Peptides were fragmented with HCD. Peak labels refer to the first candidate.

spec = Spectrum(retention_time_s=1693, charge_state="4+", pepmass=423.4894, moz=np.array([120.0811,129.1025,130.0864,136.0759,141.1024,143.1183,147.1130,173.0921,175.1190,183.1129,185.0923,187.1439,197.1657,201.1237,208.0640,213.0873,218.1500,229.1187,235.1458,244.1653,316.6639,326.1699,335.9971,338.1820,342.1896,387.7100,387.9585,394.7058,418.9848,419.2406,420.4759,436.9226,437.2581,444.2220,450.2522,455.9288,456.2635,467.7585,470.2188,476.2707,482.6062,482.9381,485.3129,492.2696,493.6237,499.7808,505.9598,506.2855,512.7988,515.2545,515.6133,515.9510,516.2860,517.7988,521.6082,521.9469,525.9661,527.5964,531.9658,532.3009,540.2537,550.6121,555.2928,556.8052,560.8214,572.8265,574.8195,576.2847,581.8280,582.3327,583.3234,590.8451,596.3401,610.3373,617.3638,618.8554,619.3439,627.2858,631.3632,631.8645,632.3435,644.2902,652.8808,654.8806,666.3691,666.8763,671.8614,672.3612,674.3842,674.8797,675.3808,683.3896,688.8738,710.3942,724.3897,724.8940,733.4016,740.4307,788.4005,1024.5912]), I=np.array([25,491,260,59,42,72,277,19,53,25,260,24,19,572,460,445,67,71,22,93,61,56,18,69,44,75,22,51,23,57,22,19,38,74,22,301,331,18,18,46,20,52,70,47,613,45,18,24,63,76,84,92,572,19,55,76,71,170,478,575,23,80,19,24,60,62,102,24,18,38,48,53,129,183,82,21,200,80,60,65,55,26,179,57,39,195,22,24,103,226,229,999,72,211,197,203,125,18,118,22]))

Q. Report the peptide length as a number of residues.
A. Residue count: 16.

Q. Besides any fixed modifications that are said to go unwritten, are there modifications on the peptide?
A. Negative.

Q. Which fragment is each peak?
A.
y1-H2O 129.10
y1-NH3 130.09
y1 147.11
a2 185.09
y2-NH3 201.12
b2 213.09
y2 218.15
int DL 229.12
b3 326.17
int GQR 342.19
parent-H2O(4+) 418.98
y12(3+) 436.92
y13(3+) 455.93
y13(3+) isotope 456.26
y5 485.31
y14(3+) 493.62
y10(2+) 512.80
b15(3+) 515.61
b15(3+) isotope 515.95
y15(3+) 531.97
y15(3+) isotope 532.30
y11-NH3(2+) 582.33
y11(2+) 590.85
y12(2+) 654.88
y13-H2O(2+) 674.38
y13-NH3(2+) 674.88
y13-NH3(2+) isotope 675.38
y13(2+) 683.39
y10 1024.59

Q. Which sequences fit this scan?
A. PDLGQRPQGTRPGLAK (confidence 99%)

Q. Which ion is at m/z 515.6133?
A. m/z 515.6133, ion b15(3+), the first 15 residues (PDLGQRPQGTRPGLA), charge 3+.

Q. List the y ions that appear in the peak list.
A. y1, y2, y5, y10, y11, y12, y13, y14 and y15.

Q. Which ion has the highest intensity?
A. The annotation at m/z 683.3896 is y13(2+), which stands for the last 13 residues (GQRPQGTRPGLAK), charge 2+.